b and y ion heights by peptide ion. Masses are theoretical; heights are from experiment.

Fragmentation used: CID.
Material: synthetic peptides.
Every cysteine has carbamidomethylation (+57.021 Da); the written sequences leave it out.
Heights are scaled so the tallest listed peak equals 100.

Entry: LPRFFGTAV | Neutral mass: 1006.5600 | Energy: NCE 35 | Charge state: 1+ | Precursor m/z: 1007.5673
Mass	I(rel)	annotation
367.245	9	b3
514.314	5	b4
641.329	3	y6
661.382	6	b5
718.404	7	b6
797.430	100	y7
819.451	7	b7
890.488	37	b8
894.483	10	y8
END

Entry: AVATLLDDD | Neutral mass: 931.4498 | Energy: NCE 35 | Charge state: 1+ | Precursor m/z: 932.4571
Mass	I(rel)	annotation
343.198	3	b4
364.099	2	y3
456.282	28	b5
477.183	8	y4
569.366	58	b6
590.267	22	y5
684.393	52	b7
691.314	49	y6
762.352	41	y7
799.420	100	b8
861.420	2	y8
END

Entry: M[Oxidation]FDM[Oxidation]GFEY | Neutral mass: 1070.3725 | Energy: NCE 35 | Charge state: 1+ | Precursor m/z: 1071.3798
Mass	I(rel)	annotation
410.138	4	b3
515.214	1	y4
557.173	12	b4
614.195	11	b5
662.249	13	y5
761.263	50	b6
777.276	15	y6
890.306	100	b7
924.344	2	y7
END

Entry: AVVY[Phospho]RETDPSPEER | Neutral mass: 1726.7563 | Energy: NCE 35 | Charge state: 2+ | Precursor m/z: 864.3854
Mass	I(rel)	annotation
304.162	3	y2
530.257	3	y4
608.284	1	y10^2
669.312	1	b5
714.342	100	y6
779.333	2	y12^2
798.355	2	b6
828.867	2	y13^2
829.369	4	y7
899.402	1	b7
930.416	1	y8
1014.429	98	b8
1059.459	1	y9
1198.514	1	b10
1424.609	2	b12
1553.652	2	b13
END

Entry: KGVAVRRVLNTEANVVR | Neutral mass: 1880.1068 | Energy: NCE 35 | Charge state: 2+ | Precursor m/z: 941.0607
Mass	I(rel)	annotation
356.229	3	b4
373.256	3	y3
455.298	3	b5
558.336	61	y5
611.399	18	b6
635.865	5	y11^2
662.396	18	b12^2
687.378	8	y6
697.915	5	b13^2
713.916	3	y12^2
754.936	13	b14^2
763.450	5	y13^2
767.500	8	b7
788.426	21	y7
798.968	5	y14^2
804.471	13	b15^2
848.502	5	y15^2
854.005	100	b16^2
866.568	5	b8
877.013	8	y16^2
902.469	74	y8
979.652	5	b9
1015.553	8	y9
1093.695	18	b10
1114.621	26	y10
1194.743	5	b11
1270.723	16	y11
1323.786	21	b12
1508.866	5	b14
1707.002	11	b16
END

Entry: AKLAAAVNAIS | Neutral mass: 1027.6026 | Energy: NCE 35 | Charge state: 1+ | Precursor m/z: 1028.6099
Mass	I(rel)	annotation
455.298	3	b5
526.335	5	b6
625.403	17	b7
739.446	8	b8
810.483	25	b9
923.567	100	b10
END

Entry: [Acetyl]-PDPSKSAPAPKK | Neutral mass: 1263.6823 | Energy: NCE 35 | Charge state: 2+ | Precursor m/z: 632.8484
Mass	I(rel)	annotation
255.098	1	b2
275.208	1	y2
352.150	1	b3
372.261	17	y3
413.761	2	y8^2
443.298	2	y4
457.277	2	y9^2
495.748	1	b10^2
505.803	100	y10^2
540.350	13	y5
559.796	1	b11^2
611.388	6	y6
654.309	1	b6
698.420	17	y7
725.346	5	b7
826.515	4	y8
893.436	13	b9
913.547	4	y9
1010.599	8	y10
1118.584	8	b11
1125.626	4	y11
END

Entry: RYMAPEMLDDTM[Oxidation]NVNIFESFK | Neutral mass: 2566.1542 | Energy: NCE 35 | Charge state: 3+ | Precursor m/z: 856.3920
Mass	I(rel)	annotation
294.181	3	y2
320.172	1	b2
329.166	1	y5^2
381.213	11	y3
385.708	4	y6^2
440.196	3	b7^2
442.729	2	y7^2
451.212	4	b3
492.263	4	y8^2
496.738	5	b8^2
510.256	13	y4
522.249	12	b4
549.285	5	y9^2
554.252	3	b9^2
611.765	4	b10^2
619.302	2	b5
622.803	9	y10^2
657.324	39	y5
662.289	13	b11^2
673.326	11	y11^2
730.840	6	y12^2
735.807	11	b12^2
748.345	13	b6
770.408	21	y6
788.353	7	y13^2
792.828	20	b13^2
842.362	100	b14^2
844.895	40	y14^2
879.385	14	b7
884.451	75	y7
899.384	12	b15^2
910.416	4	y15^2
955.926	65	b16^2
974.937	5	y16^2
983.520	13	y8
992.469	15	b8
1023.463	14	y17^2
1029.460	21	b17^2
1058.982	32	y18^2
1093.981	48	b18^2
1097.563	19	y9
1107.496	15	b9
1124.502	4	y19^2
1137.497	14	b19^2
1206.034	13	y20^2
1211.032	25	b20^2
1222.523	8	b10
1244.598	9	y10
1323.571	4	b11
1345.646	2	y11
1460.673	2	y12
1470.606	1	b12
END

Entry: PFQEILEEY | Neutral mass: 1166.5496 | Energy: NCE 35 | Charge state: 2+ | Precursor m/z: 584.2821
Mass	I(rel)	annotation
182.081	19	y1
311.124	15	y2
373.187	7	b3
440.166	57	y3
502.230	11	b4
553.250	69	y4
615.314	81	b5
666.334	9	y5
728.398	100	b6
795.377	8	y6
857.440	45	b7
986.483	45	b8
END

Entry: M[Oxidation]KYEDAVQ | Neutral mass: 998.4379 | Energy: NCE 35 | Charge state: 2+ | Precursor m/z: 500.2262
Mass	I(rel)	annotation
147.076	16	y1
246.145	7	y2
276.138	1	b2
317.182	2	y3
377.657	1	b6^2
426.709	2	y7^2
427.192	8	b7^2
432.209	4	y4
439.201	2	b3
568.244	4	b4
683.271	4	b5
724.315	3	y6
754.308	12	b6
853.376	100	b7
END